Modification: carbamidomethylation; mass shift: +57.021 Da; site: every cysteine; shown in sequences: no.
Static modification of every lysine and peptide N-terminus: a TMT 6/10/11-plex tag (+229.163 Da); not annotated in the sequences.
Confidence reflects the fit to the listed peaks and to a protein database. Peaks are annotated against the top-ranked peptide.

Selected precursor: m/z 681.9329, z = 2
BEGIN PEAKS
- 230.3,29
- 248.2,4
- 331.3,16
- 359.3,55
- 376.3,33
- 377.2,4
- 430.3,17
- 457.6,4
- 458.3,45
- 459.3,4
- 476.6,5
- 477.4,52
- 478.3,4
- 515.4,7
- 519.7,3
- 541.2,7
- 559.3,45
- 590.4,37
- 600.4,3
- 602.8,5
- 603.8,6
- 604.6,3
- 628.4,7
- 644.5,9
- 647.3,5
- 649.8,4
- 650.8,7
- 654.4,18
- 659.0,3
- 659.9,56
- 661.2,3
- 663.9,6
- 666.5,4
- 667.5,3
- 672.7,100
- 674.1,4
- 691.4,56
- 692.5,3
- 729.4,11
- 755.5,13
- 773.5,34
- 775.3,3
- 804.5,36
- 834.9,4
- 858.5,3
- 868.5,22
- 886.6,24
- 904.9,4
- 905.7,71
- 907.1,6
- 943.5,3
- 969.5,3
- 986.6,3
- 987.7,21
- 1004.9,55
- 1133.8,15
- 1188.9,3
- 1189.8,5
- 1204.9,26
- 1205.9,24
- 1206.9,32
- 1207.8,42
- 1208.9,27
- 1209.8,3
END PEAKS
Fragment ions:
672.7 precursor-H2O^2
905.7 y6
691.4 y4
1004.9 y7
359.3 b1
477.4 y2
458.3 b2
559.3 b3
590.4 y3
804.5 y5
773.5 b5
376.3 y1
886.6 b6
868.5 b6-H2O
987.7 b7
654.4 b4-H2O
430.3 a2
331.3 a1
755.5 b5-H2O
644.5 a4
478.3 y2+i
377.2 y1+i
986.6 y7-H2O
692.5 y4+i
Assignment: EVTLTLTK
Assignment confidence: 0.99
Other candidates: none
PTMs: only the fixed ones
Precursor error: -1.7 ppm
Intensity explained: 66%
Backbone bonds with an ion: 7 of 7
Protein: CS domain-containing protein (PAPYR_6493, A0ABQ8UF96)
Residues: 104-111
Species: Paratrimastix pyriformis
Stretches of unproven order: none

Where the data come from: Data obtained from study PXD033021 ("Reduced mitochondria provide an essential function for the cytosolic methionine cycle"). organism=Paratrimastix pyriformis. The sample: material: cells; tmt channels: differential centrifugation subcellular fractions (LOPIT). Proteolysis was carried out with trypsin. Acquisition: CID on Orbitrap Fusion. Expect fragment mass errors of up to 0.5 m/z.